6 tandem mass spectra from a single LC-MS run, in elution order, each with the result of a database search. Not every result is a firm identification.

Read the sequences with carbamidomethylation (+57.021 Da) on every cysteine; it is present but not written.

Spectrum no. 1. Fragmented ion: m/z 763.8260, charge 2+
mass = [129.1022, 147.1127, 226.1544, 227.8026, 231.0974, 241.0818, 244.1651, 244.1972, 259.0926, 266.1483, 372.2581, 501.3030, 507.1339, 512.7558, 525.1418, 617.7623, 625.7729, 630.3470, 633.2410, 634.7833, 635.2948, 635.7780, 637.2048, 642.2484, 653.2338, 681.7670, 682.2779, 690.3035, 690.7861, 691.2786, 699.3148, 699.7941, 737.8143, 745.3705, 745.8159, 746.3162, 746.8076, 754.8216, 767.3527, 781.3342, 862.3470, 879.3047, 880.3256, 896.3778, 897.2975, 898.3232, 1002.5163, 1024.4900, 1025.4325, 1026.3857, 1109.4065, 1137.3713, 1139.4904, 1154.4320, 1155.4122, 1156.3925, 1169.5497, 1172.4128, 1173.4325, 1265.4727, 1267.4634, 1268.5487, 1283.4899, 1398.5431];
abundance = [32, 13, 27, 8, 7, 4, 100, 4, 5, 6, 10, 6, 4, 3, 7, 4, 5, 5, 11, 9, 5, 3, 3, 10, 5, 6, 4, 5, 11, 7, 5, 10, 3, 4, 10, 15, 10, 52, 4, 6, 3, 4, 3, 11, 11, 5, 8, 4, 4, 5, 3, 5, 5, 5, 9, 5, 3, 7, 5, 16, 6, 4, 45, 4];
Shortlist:
* EEEDKEDEEKPK + a sodium ion in place of a proton (+21.982 Da) (site open) (confidence 90%)
Fragment ions: [(129.1022, "y1-H2O"), (147.1127, "y1"), (226.1544, "y2-H2O"), (231.0974, "a2"), (241.0818, "b2-H2O"), (244.1651, "y2"), (259.0926, "b2"), (372.2581, "y3"), (501.3030, "y4"), (507.1339, "b4-H2O"), (525.1418, "b4"), (625.7729, "y10-H2O++"), (630.3470, "y5"), (633.2410, "b10-H2O++"), (634.7833, "y10++"), (642.2484, "b10++"), (653.2338, "b5"), (681.7670, "b11-H2O++"), (690.3035, "y11-H2O++"), (690.7861, "b11++"), (699.3148, "y11++"), (745.3705, "y6"), (754.8216, "precursor-H2O++"), (879.3047, "b7-H2O"), (897.2975, "b7"), (1002.5163, "y8"), (1137.3713, "b9-H2O"), (1155.4122, "b9"), (1265.4727, "b10-H2O"), (1268.5487, "y10"), (1283.4899, "b10")]

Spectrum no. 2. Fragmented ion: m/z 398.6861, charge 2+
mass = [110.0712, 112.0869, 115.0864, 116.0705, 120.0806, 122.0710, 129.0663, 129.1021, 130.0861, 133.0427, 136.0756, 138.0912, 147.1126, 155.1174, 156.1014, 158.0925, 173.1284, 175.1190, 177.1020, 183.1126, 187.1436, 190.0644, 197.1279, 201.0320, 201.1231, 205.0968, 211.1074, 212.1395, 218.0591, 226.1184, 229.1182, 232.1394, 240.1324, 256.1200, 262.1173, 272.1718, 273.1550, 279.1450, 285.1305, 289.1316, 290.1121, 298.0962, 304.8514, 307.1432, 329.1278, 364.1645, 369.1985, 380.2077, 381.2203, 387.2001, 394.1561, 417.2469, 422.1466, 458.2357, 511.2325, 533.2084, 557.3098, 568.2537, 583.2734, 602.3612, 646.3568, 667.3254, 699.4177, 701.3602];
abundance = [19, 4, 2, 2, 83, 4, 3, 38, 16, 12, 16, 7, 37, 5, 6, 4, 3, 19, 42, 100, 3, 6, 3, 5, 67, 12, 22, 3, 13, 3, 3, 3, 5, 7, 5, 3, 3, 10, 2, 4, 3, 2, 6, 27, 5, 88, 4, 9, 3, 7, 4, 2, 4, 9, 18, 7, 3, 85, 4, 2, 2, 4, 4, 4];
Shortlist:
* EVGFGCK (confidence 99%)
Modifications: only the fixed ones; Share of listed intensity explained: 65%
Fragment ions: [(120.0806, "F immonium"), (129.1021, "y1-H2O"), (130.0861, "y1-NH3"), (133.0427, "C(cam) immonium"), (147.1126, "y1"), (177.1020, "int GF-CO"), (190.0644, "int GC-CO"), (201.1231, "a2"), (205.0968, "int GF"), (211.1074, "b2-H2O"), (218.0591, "int GC"), (229.1182, "b2"), (256.1200, "y4++"), (262.1173, "int GFG"), (289.1316, "y2-H2O"), (307.1432, "y2"), (364.1645, "y3"), (422.1466, "int GFGC"), (511.2325, "y4"), (568.2537, "y5"), (667.3254, "y6")]

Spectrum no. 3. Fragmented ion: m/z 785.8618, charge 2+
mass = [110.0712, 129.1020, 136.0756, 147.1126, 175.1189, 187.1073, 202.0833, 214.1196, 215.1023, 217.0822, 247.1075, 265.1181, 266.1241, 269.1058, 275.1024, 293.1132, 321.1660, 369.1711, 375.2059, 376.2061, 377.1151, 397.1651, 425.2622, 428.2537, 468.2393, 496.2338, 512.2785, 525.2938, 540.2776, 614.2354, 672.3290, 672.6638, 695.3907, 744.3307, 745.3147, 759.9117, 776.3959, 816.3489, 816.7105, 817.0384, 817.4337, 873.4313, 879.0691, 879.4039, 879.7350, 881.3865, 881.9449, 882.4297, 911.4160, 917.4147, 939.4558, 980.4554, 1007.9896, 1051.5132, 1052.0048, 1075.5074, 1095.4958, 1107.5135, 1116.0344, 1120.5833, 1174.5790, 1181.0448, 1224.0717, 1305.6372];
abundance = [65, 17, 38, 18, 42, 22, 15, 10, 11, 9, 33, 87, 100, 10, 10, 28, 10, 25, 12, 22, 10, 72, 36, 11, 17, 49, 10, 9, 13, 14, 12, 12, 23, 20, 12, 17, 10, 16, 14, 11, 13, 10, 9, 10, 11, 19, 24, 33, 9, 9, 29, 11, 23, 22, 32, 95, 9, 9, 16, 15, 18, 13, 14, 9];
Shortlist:
* AGHMVPSDQGEMALK (confidence 60%)
Fragment ions: [(110.0712, "H immonium"), (129.1020, "y1-H2O"), (147.1126, "y1"), (266.1241, "b3"), (369.1711, "a4"), (397.1651, "b4"), (468.2393, "a5"), (496.2338, "b5"), (776.3959, "y7"), (1075.5074, "y10"), (1174.5790, "y11")]

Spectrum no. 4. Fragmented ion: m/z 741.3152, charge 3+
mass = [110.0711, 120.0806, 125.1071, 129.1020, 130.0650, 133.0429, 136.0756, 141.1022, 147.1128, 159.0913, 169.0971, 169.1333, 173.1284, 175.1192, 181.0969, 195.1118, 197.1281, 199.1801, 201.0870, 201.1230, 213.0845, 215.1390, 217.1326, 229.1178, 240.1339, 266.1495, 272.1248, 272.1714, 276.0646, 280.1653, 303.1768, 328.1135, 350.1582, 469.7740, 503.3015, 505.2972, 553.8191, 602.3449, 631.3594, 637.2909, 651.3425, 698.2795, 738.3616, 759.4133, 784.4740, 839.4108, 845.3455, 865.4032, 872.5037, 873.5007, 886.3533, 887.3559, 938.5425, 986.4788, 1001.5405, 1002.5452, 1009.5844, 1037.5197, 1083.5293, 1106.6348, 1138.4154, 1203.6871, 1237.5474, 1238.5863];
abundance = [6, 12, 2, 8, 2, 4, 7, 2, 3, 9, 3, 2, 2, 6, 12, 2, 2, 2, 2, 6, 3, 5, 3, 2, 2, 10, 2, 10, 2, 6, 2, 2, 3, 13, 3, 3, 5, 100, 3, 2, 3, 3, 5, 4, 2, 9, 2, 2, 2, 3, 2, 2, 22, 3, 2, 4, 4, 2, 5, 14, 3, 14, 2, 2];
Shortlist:
* EKDPDMFCDPFTSSTTTNK with an M+1 precursor (confidence 90%)
Modifications: only the fixed ones; Share of listed intensity explained: 15%
Fragment ions: [(120.0806, "F immonium"), (129.1020, "y1-H2O"), (133.0429, "C(cam) immonium"), (147.1128, "y1"), (240.1339, "b2-H2O"), (698.2795, "b6-H2O"), (738.3616, "y7"), (839.4108, "y8"), (845.3455, "b7-H2O"), (986.4788, "y9"), (1083.5293, "y10"), (1138.4154, "b9")]

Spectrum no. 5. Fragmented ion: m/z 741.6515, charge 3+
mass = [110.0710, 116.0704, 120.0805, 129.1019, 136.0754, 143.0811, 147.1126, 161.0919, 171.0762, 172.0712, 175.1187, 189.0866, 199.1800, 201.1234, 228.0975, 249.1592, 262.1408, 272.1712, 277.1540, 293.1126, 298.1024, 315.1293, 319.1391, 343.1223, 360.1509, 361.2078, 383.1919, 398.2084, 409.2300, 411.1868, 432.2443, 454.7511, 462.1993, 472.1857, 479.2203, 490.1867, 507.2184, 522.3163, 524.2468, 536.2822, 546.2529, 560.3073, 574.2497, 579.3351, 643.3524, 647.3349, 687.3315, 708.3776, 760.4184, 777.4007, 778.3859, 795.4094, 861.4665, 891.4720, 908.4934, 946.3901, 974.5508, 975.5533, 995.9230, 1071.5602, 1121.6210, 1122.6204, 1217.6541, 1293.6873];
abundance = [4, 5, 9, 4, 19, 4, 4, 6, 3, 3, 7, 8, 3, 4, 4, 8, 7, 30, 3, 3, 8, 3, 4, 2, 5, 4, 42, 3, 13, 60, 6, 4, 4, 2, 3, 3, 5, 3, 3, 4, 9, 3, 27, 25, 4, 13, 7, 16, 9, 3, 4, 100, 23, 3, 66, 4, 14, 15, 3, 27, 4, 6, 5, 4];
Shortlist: no peptide assigned

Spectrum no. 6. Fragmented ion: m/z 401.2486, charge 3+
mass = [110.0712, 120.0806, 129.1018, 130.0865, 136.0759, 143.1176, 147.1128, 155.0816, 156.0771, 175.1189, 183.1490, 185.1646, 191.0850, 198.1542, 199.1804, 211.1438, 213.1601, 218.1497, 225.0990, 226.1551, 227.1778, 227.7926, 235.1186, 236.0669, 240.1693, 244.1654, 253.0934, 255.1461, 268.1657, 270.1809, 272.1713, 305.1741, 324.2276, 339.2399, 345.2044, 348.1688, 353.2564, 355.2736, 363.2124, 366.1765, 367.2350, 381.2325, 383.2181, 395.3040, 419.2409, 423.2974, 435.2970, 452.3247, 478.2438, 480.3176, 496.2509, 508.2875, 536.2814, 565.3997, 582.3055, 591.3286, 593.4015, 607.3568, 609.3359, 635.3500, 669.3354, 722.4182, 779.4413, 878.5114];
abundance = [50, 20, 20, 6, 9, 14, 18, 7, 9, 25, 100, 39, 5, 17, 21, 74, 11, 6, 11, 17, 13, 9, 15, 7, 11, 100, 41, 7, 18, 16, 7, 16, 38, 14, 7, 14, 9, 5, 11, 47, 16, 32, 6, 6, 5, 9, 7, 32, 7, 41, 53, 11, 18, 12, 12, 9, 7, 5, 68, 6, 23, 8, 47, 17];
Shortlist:
* PILVGLLDHPK (confidence 99%)
Modifications: none; Share of listed intensity explained: 69%
Fragment ions: [(110.0712, "H immonium"), (129.1018, "y1-H2O"), (130.0865, "y1-NH3"), (147.1128, "y1"), (183.1490, "a2"), (185.1646, "int LV-CO"), (211.1438, "b2"), (213.1601, "int LV"), (225.0990, "int DH-CO"), (226.1551, "y2-H2O"), (235.1186, "int HP"), (244.1654, "y2"), (253.0934, "int DH"), (270.1809, "int LVG"), (305.1741, "y5++"), (324.2276, "b3"), (363.2124, "y3-H2O"), (366.1765, "int LDH"), (395.3040, "a4"), (423.2974, "b4"), (452.3247, "a5"), (478.2438, "y4-H2O"), (480.3176, "b5"), (496.2509, "y4"), (591.3286, "y5-H2O"), (593.4015, "b6"), (609.3359, "y5"), (722.4182, "y6"), (779.4413, "y7"), (878.5114, "y8")]

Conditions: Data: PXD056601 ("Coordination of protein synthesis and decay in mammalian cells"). This one is from Mus musculus. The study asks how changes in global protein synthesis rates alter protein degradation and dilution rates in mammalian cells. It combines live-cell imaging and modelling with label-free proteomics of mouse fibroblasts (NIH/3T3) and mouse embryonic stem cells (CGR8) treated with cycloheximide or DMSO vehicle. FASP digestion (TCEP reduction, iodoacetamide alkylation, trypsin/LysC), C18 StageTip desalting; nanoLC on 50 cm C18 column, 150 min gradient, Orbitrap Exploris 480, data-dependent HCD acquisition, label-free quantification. Protein digestion was performed with trypsin. These are HCD spectra acquired on Orbitrap Exploris 480.